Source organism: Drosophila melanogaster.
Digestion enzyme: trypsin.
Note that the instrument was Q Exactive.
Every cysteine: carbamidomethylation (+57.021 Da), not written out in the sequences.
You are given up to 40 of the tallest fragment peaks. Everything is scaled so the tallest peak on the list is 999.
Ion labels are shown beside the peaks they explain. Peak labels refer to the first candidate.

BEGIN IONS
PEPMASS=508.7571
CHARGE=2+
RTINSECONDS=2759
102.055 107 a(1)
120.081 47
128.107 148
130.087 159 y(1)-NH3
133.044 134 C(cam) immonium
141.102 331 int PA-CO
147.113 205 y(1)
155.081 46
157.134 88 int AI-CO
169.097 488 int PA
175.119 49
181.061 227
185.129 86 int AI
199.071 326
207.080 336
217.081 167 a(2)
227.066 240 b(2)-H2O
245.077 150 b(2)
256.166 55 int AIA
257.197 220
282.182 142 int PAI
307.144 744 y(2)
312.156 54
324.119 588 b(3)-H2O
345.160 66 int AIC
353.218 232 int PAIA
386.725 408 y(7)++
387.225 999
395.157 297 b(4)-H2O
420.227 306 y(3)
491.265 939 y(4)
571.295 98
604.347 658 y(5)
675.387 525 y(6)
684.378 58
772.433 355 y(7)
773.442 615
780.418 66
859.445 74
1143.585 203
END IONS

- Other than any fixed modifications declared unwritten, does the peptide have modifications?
  No, none.

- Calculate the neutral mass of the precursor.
  1015.500 Da = 2 × (m/z − 1.00728).

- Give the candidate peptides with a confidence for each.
  EDPAIAICK (confident, 99%)

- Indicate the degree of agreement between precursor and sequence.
  The error is -1.2 ppm, given a calculated m/z of 508.7577.

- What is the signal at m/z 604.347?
  Identity of m/z 604.347: y(5) - the last 5 residues (IAICK), charge 1+.